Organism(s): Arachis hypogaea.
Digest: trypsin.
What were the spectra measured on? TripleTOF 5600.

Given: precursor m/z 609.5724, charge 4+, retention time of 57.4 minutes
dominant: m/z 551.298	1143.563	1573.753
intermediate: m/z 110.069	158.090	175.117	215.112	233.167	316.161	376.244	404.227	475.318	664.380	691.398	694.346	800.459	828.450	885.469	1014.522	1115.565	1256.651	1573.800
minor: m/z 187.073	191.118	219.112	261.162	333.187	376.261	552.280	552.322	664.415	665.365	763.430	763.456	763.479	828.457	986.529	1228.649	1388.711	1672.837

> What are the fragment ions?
{"y1": 175.117, "y3": 333.187, "y4": 404.227, "y5": 551.298, "y6": 664.380, "y7": 763.456, "b1": 376.244, "b2": 475.318, "b4": 691.398, "b5": 828.450, "b6": 885.469, "b7": 1014.522, "b8": 1143.563, "b9": 1256.651, "b10^2": 694.346, "b12": 1573.753, "b13": 1672.837, "y1-NH3": 158.090, "y2-NH3": 215.112, "y3-NH3": 316.161, "a5": 800.459, "a7": 986.529, "a8": 1115.565, "a9": 1228.649, "internal GE": 187.073, "internal FA-CO": 191.118, "internal FA": 219.112, "internal LF-CO": 233.167, "internal LF": 261.162, "Imm-H": 110.069}

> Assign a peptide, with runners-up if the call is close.
#1 (+304.21)-AVTDHGEELMADVVLFATGR: 99%

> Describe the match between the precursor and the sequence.
A theoretical m/z of 609.5690 puts the error at +5.6 ppm.